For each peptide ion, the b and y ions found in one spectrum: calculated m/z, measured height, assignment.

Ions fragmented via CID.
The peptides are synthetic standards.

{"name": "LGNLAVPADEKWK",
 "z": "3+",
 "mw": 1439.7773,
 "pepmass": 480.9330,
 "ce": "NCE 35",
 "data": [[171.113,7.0,"b2"],[231.147,1.0,"y3^2"],[285.156,18.0,"b3"],[295.668,4.0,"y4^2"],[333.192,3.0,"y2"],[353.182,3.0,"y5^2"],[398.240,21.0,"b4"],[437.227,69.0,"y7^2"],[461.287,1.0,"y3"],[469.277,12.0,"b5"],[486.761,8.0,"y8^2"],[522.280,75.0,"y9^2"],[568.345,6.0,"b6"],[578.822,39.0,"y10^2"],[590.330,4.0,"y4"],[635.843,95.0,"y11^2"],[647.843,3.0,"b12^2"],[664.354,100.0,"y12^2"],[665.398,9.0,"b7"],[705.357,3.0,"y5"],[776.394,3.0,"y6"],[873.446,20.0,"y7"]]}

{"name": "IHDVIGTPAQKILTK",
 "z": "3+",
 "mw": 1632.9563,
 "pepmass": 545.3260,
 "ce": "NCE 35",
 "data": [[248.160,2.0,"y2"],[251.150,19.0,"b2"],[361.245,2.0,"y3"],[366.177,6.0,"b3"],[449.790,29.0,"y8^2"],[452.748,2.0,"b9^2"],[465.246,5.0,"b4"],[474.329,4.0,"y4"],[500.314,3.0,"y9^2"],[516.777,2.0,"b10^2"],[528.824,11.0,"y10^2"],[578.330,6.0,"b5"],[580.825,2.0,"b11^2"],[585.366,10.0,"y11^2"],[602.424,4.0,"y5"],[635.351,18.0,"b6"],[637.367,3.0,"b12^2"],[692.414,100.0,"y13^2"],[693.909,14.0,"b13^2"],[730.482,5.0,"y6"],[736.399,10.0,"b7"],[744.433,4.0,"b14^2"],[760.943,8.0,"y14^2"],[801.519,3.0,"y7"],[898.572,10.0,"y8"],[1032.547,1.0,"b10"],[1056.641,2.0,"y10"]]}

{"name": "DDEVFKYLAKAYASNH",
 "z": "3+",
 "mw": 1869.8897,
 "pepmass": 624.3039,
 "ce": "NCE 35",
 "data": [[214.598,2.0,"y4^2"],[231.061,17.0,"b2"],[270.120,7.0,"y2"],[296.130,1.0,"y5^2"],[331.648,7.0,"y6^2"],[357.152,9.0,"y3"],[360.104,42.0,"b3"],[367.671,4.0,"b6^2"],[395.696,10.0,"y7^2"],[428.189,30.0,"y4"],[431.214,18.0,"y8^2"],[449.203,2.0,"b7^2"],[459.172,25.0,"b4"],[487.756,9.0,"y9^2"],[505.745,8.0,"b8^2"],[569.288,36.0,"y10^2"],[591.252,69.0,"y5"],[605.311,49.0,"b10^2"],[606.241,91.0,"b5"],[633.336,7.0,"y11^2"],[640.830,18.0,"b11^2"],[662.289,96.0,"y6"],[706.870,100.0,"y12^2"],[722.361,12.0,"b12^2"],[734.336,15.0,"b6"],[756.404,52.0,"y13^2"],[757.880,8.0,"b13^2"],[790.384,22.0,"y7"],[801.396,8.0,"b14^2"],[820.925,30.0,"y14^2"],[858.417,60.0,"b15^2"],[861.421,16.0,"y8"],[878.439,70.0,"y15^2"],[897.399,12.0,"b7"],[974.505,4.0,"y9"],[1010.483,27.0,"b8"],[1081.520,29.0,"b9"],[1137.569,3.0,"y10"],[1209.615,5.0,"b10"]]}

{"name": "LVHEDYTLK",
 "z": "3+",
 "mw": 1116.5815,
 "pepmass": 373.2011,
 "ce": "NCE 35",
 "data": [[147.113,3.0,"y1"],[213.160,2.0,"b2"],[260.197,5.0,"y2"],[262.658,2.0,"y4^2"],[297.648,8.0,"b5^2"],[350.219,4.0,"b3"],[361.245,19.0,"y3"],[429.703,2.0,"b7^2"],[453.222,22.0,"y7^2"],[486.245,1.0,"b8^2"],[502.756,100.0,"y8^2"],[524.308,6.0,"y4"],[594.288,4.0,"b5"],[639.335,2.0,"y5"],[757.352,2.0,"b6"],[768.377,3.0,"y6"],[858.399,2.0,"b7"]]}

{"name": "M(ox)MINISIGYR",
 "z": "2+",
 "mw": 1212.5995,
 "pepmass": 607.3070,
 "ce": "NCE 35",
 "data": [[175.119,3.0,"y1"],[279.083,23.0,"b2"],[298.164,2.0,"y5^2"],[338.182,6.0,"y2"],[392.167,50.0,"b3"],[395.204,36.0,"y3"],[411.727,2.0,"y7^2"],[468.269,4.0,"y8^2"],[506.210,18.0,"b4"],[508.288,25.0,"y4"],[533.789,7.0,"y9^2"],[595.320,83.0,"y5"],[619.294,32.0,"b5"],[706.326,12.0,"b6"],[708.404,25.0,"y6"],[819.410,12.0,"b7"],[822.447,100.0,"y7"],[876.432,4.0,"b8"],[935.531,52.0,"y8"],[1039.495,5.0,"b9"],[1066.571,4.0,"y9"]]}

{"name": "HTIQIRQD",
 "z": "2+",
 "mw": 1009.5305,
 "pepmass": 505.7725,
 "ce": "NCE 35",
 "data": [[239.114,50.0,"b2"],[418.204,20.0,"y3"],[439.254,20.0,"b7^2"],[531.289,10.0,"y4"],[659.347,30.0,"y5"],[772.431,100.0,"y6"],[873.479,50.0,"y7"]]}

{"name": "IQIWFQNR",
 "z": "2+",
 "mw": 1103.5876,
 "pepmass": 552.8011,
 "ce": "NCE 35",
 "data": [[242.150,56.0,"b2"],[289.162,5.0,"y2"],[355.234,24.0,"b3"],[417.220,12.0,"y3"],[432.230,4.0,"y6^2"],[496.259,10.0,"y7^2"],[541.313,9.0,"b4"],[564.289,29.0,"y4"],[688.382,5.0,"b5"],[750.368,75.0,"y5"],[816.440,3.0,"b6"],[863.452,100.0,"y6"],[930.483,1.0,"b7"],[991.511,1.0,"y7"]]}

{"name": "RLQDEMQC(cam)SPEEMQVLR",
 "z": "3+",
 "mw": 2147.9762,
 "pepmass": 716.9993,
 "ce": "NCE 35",
 "data": [[288.203,17.1,"y2"],[387.271,21.1,"y3"],[388.210,3.9,"y6^2"],[398.251,6.6,"b3"],[451.213,13.2,"b7^2"],[452.731,2.6,"y7^2"],[501.258,84.2,"y8^2"],[513.278,5.3,"b4"],[515.330,26.3,"y4"],[531.229,39.5,"b8^2"],[544.774,35.5,"y9^2"],[574.745,59.2,"b9^2"],[623.271,7.9,"b10^2"],[624.789,31.6,"y10^2"],[642.321,31.6,"b5"],[646.370,21.1,"y5"],[687.792,18.4,"b11^2"],[688.818,31.6,"y11^2"],[752.314,30.3,"b12^2"],[754.339,5.3,"y12^2"],[773.361,19.7,"b6"],[775.413,18.4,"y6"],[817.834,30.3,"b13^2"],[818.860,5.3,"y13^2"],[876.373,5.3,"y14^2"],[881.863,31.6,"b14^2"],[901.420,26.3,"b7"],[904.456,11.8,"y7"],[931.398,75.0,"b15^2"],[940.403,1.3,"y15^2"],[987.940,76.3,"b16^2"],[996.945,2.6,"y16^2"],[1001.508,100.0,"y8"],[1061.450,15.8,"b8"],[1088.541,27.6,"y9"],[1148.482,47.4,"b9"],[1248.571,13.2,"y10"]]}

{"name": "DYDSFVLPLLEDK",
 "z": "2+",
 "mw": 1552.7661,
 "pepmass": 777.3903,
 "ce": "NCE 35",
 "data": [[262.140,3.0,"y2"],[279.098,4.0,"b2"],[391.182,5.0,"y3"],[394.124,4.0,"b3"],[481.157,8.0,"b4"],[504.266,4.0,"y4"],[617.350,1.0,"y5"],[628.225,24.0,"b5"],[638.345,1.0,"y11^2"],[714.403,97.0,"y6"],[727.293,60.0,"b6"],[827.487,100.0,"y7"],[840.377,59.0,"b7"],[926.556,74.0,"y8"],[1050.514,5.0,"b9"],[1073.624,19.0,"y9"],[1160.656,10.0,"y10"],[1163.598,10.0,"b10"],[1275.683,11.0,"y11"],[1292.641,8.0,"b11"],[1407.668,1.0,"b12"]]}

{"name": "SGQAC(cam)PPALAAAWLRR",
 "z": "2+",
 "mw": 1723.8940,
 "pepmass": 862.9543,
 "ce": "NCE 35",
 "data": [[273.119,8.8,"b3"],[331.220,1.5,"y2"],[344.156,16.2,"b4"],[444.304,4.4,"y3"],[478.793,1.5,"y8^2"],[504.187,11.8,"b5"],[562.838,2.9,"y10^2"],[601.240,4.4,"b6"],[611.364,100.0,"y11^2"],[630.383,5.9,"y4"],[691.380,26.5,"y12^2"],[698.293,4.4,"b7"],[701.421,11.8,"y5"],[726.898,14.7,"y13^2"],[769.330,11.8,"b8"],[772.458,11.8,"y6"],[775.898,4.4,"b15^2"],[790.928,16.2,"y14^2"],[819.438,25.0,"y15^2"],[843.495,11.8,"y7"],[882.414,4.4,"b9"],[953.451,5.9,"b10"],[956.579,7.4,"y8"],[1024.488,2.9,"b11"],[1027.616,4.4,"y9"],[1095.525,5.9,"b12"],[1124.669,14.7,"y10"],[1221.721,27.9,"y11"],[1281.604,2.9,"b13"],[1381.752,5.9,"y12"],[1452.789,2.9,"y13"],[1550.790,32.3,"b15"]]}

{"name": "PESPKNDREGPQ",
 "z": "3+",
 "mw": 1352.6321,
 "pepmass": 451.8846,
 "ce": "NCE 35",
 "data": [[147.076,13.1,"y1"],[227.103,23.2,"b2"],[244.129,8.1,"y2"],[270.145,6.1,"b5^2"],[301.151,13.1,"y3"],[314.135,17.2,"b3"],[327.166,8.1,"b6^2"],[351.164,2.0,"y6^2"],[384.680,14.1,"b7^2"],[408.186,39.4,"y7^2"],[411.187,4.0,"b4"],[430.193,28.3,"y4"],[462.730,9.1,"b8^2"],[472.233,18.2,"y8^2"],[520.760,23.2,"y9^2"],[527.252,33.3,"b9^2"],[539.282,21.2,"b5"],[555.762,54.5,"b10^2"],[564.276,100.0,"y10^2"],[586.294,22.2,"y5"],[604.289,86.9,"b11^2"],[628.797,66.7,"y11^2"],[653.325,14.1,"b6"],[701.321,14.1,"y6"],[815.364,14.1,"y7"]]}

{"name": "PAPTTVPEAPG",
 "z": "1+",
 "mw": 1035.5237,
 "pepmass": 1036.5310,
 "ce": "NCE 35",
 "data": [[367.198,3.0,"b4"],[468.245,2.0,"b5"],[470.225,26.0,"y5"],[567.314,39.0,"b6"],[569.293,2.0,"y6"],[664.366,2.0,"b7"],[793.409,7.0,"b8"],[864.446,100.0,"b9"],[868.441,18.0,"y9"],[939.478,2.0,"y10"],[961.499,2.0,"b10"]]}